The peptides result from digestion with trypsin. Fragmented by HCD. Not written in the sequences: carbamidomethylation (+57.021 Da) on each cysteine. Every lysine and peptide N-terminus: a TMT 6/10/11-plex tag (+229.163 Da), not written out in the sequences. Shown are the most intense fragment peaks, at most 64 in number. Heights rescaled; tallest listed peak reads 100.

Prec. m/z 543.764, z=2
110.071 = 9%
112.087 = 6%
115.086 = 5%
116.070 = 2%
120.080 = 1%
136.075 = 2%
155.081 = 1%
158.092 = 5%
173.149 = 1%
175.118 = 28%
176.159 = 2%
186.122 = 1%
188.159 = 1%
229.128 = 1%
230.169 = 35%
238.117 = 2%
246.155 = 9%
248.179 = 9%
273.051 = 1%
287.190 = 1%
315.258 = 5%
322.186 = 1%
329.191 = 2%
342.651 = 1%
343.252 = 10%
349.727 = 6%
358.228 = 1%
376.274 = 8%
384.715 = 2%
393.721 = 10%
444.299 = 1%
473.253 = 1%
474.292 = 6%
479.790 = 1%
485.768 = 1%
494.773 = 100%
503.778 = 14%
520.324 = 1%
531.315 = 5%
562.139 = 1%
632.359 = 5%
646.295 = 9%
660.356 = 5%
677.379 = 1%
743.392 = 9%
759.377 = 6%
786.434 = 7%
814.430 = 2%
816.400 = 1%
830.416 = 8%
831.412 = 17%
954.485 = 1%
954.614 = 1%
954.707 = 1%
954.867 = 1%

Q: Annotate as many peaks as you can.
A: 494.773 = p-H3PO4^2+; 230.169 = intact tag; 175.118 = y1; 343.252 = b1; 646.295 = y6-H3PO4; 743.392 = b5-H3PO4; 246.155 = y2; 112.087 = imm(R-NH3); 474.292 = b2; 531.315 = b3; 315.258 = a1; 158.092 = y1-NH3; 660.356 = b4; 632.359 = a4; 814.430 = b6-H3PO4; 329.191 = y3-H3PO4; 229.128 = y2-NH3

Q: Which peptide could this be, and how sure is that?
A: {"LMGET(ph)AR": "99%"}

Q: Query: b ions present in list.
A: b1, b2, b3 and b4.

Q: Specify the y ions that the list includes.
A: y1 and y2.

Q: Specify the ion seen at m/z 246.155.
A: The signal at m/z 246.155 is annotated y2: the last 2 residues (AR), charge 1+.